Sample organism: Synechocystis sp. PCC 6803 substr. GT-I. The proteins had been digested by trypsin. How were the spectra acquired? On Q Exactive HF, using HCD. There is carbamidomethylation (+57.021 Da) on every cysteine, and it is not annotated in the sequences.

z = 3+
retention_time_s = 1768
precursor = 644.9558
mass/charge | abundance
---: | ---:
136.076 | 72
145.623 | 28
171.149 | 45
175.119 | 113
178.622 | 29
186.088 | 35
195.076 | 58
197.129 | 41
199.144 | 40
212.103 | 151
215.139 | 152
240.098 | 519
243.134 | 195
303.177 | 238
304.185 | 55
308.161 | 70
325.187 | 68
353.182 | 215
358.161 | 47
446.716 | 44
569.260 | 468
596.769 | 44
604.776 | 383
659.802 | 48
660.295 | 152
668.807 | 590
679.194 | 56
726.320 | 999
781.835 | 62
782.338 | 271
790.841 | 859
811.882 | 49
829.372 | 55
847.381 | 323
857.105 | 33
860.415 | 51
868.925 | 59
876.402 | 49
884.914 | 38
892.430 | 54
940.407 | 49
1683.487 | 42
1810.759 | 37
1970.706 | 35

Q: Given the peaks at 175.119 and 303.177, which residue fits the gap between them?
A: The gap is 128.058, which matches glutamine (Q), residue mass 128.059.

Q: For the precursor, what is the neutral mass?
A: A neutral mass of 1931.846 Da follows from (m/z − 1.00728) × 3.

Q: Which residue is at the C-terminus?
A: That is arginine (R).

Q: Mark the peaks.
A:
ion	m/z
y1	175.119
y2	303.177
y8^2+	569.260
y9^2+	604.776
y10^2+	668.807
y11^2+	726.320
y12^2+	790.841
y13^2+	847.381
b2	240.098
b3	353.182
y10-H2O^2+	659.802
y10-NH3^2+	660.295
y12-H2O^2+	781.835
a2	212.103
a3	325.187
int(LE-CO)	215.139
int(LE)	243.134
int(LED)	358.161
imm Y	136.076

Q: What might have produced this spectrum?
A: (-17.03)-QQLEDQAPRECYEQR
Estimated probability: 99%

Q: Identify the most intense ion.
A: m/z 726.320 is labelled y11^2+, which refers to the last 11 residues (DQAPRECYEQR), charge 2+.